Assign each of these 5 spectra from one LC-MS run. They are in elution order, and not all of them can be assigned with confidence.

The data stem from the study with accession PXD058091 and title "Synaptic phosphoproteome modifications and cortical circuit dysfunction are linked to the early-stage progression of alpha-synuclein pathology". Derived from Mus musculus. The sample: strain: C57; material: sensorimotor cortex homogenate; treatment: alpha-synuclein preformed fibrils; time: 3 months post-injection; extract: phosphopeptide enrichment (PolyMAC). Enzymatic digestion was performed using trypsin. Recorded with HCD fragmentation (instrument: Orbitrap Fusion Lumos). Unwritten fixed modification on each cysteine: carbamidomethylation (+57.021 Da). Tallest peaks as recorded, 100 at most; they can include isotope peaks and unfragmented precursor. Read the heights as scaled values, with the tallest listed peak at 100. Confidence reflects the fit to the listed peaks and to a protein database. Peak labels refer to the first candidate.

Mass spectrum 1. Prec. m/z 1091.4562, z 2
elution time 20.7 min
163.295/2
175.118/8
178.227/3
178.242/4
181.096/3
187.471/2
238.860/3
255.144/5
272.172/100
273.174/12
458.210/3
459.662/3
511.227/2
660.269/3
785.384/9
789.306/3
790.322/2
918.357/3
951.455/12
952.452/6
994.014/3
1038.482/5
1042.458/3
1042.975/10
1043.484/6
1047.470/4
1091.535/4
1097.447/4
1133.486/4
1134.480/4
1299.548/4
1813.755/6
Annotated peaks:
ion	m/z
y(1)	175.118
y(2)-NH3	255.144
y(2)	272.172
y(2) M+1	273.174
b(4)	458.210
b(6)	660.269
y(7)	785.384
b(7)	789.306
b(8)	918.357
y(9)-H3PO4	951.455
y(9)-H3PO4 M+1	952.452
y(10)-H3PO4	1038.482
b(10)	1133.486
b(10) M+1	1134.480
b(12)-H3PO4	1299.548
Proposed peptide: MPTQSDEEKSPS(+79.97)PTAEDPR
Match confidence: firm
Next best: nothing close
Modifications: phosphorylation on S12; Theoretical neutral mass: 2180.8933 Da; Share of listed intensity explained: 73%; Bond coverage: 8 of 18; Stretches of unproven order: M1-Q4, S5-D6, K9-S10, P11-S12, P13-D17

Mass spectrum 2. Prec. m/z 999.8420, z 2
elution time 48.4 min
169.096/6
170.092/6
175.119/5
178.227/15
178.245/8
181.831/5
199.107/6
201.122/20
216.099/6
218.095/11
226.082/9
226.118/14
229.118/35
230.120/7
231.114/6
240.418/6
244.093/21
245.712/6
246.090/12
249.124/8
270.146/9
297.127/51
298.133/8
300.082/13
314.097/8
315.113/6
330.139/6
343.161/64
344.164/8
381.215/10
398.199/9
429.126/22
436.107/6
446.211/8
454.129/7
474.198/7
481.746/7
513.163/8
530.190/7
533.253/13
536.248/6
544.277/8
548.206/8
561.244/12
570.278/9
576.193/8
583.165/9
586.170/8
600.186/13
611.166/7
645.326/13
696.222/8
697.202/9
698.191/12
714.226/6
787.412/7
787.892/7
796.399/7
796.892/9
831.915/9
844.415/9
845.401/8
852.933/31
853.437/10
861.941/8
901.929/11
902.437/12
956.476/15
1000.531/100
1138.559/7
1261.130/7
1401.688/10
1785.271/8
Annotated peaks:
ion	m/z
a(2)	201.122
b(2)	229.118
b(2) M+1	230.120
y(2)	297.127
y(2) M+1	298.133
internal SNQ	330.139
b(3)	343.161
b(3) M+1	344.164
b(4)	474.198
Proposed peptide: VENMSSNQDGNDS(+79.97)DEFM
Match confidence: tentative
Next best: VENMSS(+79.97)NQDGNDSDEFM (speculative); VENMS(+79.97)SNQDGNDSDEFM (speculative)
Same sequence; the site is what is uncertain.

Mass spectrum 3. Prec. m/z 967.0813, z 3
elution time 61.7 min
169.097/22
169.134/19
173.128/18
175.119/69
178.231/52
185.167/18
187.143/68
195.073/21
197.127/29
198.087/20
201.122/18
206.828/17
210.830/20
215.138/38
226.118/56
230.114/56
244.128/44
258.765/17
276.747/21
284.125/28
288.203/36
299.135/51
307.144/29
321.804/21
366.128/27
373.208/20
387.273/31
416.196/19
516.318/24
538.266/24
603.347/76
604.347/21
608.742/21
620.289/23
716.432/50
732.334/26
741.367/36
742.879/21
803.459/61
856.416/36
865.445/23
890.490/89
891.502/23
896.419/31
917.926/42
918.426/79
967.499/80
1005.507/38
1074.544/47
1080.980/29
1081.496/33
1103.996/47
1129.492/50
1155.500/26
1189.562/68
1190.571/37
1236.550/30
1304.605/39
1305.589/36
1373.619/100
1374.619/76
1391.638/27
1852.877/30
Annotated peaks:
ion	m/z
internal SL-CO	173.128
y(1)	175.119
a(2)	187.143
b(2)-H2O	197.127
internal SL	201.122
b(2)	215.138
internal DK	244.128
y(2)	288.203
y(3)	387.273
y(4)	516.318
y(5)	603.347
y(5) M+1	604.347
y(6)	716.432
b(7)-H3PO4	741.367
y(7)	803.459
y(8)	890.490
y(9)	1005.507
y(10)-H3PO4	1074.544
y(21)-H3PO4++	1129.492
y(10)-NH3	1155.500
y(11)-H3PO4	1189.562
y(11)-H3PO4 M+1	1190.571
y(12)-H3PO4	1304.605
y(13)-H3PO4	1391.638
Proposed peptide: LTSNQS(+79.97)QGSALDKSDDS(+79.97)DSSLSEVLR
Match confidence: tentative
Next best: LTSNQSQGS(+79.97)ALDKSDDS(+79.97)DSSLSEVLR (tentative); LTSNQSQGSALDKS(+79.97)DDS(+79.97)DSSLSEVLR (speculative)
Same sequence; the site is what is uncertain.

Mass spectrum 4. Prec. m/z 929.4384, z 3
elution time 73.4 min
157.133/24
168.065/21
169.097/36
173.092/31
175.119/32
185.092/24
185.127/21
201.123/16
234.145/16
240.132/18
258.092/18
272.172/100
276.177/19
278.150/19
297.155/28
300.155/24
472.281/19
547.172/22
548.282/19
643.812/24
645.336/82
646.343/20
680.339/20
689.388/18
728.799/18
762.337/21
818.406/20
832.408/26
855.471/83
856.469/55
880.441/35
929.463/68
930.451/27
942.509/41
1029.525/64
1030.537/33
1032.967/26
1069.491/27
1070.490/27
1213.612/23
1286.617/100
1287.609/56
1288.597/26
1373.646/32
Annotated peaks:
ion	m/z
a(2)	157.133
internal PA	169.097
internal AT	173.092
y(1)	175.119
internal PS	185.092
b(2)	185.127
internal PC	258.092
y(2)	272.172
internal PAQ	297.155
y(4)	548.282
y(11)++	643.812
y(5)	645.336
y(5) M+1	646.343
y(7)	855.471
y(7) M+1	856.469
y(8)	942.509
y(9)	1029.525
y(9) M+1	1030.537
y(11)	1286.617
y(12)	1373.646
Proposed peptide: ALATPSTPPNS(+79.97)PAQSPCSSPLPFEPR
Match confidence: speculative
Next best: ALAT(+79.97)PSTPPNSPAQSPCSSPLPFEPR (speculative); ALATPST(+79.97)PPNSPAQSPCSSPLPFEPR (speculative); ALATPS(+79.97)TPPNSPAQSPCSSPLPFEPR (speculative)
Same sequence; the site is what is uncertain.

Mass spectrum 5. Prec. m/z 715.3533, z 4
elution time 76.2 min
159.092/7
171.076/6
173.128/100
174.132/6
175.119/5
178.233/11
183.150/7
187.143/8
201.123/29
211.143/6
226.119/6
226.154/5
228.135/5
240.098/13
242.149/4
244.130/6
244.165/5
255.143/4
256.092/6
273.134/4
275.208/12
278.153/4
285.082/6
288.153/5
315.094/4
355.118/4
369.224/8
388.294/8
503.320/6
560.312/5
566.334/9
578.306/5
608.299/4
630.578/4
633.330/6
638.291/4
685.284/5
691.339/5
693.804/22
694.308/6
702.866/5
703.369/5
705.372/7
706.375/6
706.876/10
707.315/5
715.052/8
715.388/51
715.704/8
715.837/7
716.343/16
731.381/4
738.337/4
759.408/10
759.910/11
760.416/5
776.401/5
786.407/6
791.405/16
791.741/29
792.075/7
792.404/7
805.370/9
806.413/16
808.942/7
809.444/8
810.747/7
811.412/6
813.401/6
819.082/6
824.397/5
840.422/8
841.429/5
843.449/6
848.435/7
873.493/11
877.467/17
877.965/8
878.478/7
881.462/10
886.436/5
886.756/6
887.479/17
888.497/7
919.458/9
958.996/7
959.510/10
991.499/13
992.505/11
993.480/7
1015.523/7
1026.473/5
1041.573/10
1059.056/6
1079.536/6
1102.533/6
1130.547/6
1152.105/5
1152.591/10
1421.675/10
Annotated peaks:
ion	m/z
a(2)	173.128
a(2) M+1	174.132
b(2)	201.123
y(2)	275.208
b(3)	288.153
y(3)	388.294
y(4)	503.320
y(10)++	560.312
y(13)++	702.866
y(13)++ M+1	703.369
y(6)	705.372
y(14)++	759.408
y(14)++ M+1	759.910
y(14)++ M+2	760.416
y(7)	806.413
y(15)++	808.942
y(15)++ M+1	809.444
y(8)	877.467
y(8) M+1	878.478
y(24)+++	886.756
y(17)++	958.996
y(9)	991.499
y(9) M+1	992.505
y(19)++	1059.056
y(21)++	1152.105
Proposed peptide: SLSTS(+79.97)GESLYHVLGLDKNATSDDIKK
Match confidence: tentative
Next best: SLST(+79.97)SGESLYHVLGLDKNATSDDIKK (speculative); SLS(+79.97)TSGESLYHVLGLDKNATSDDIKK (speculative)
Same sequence; the site is what is uncertain.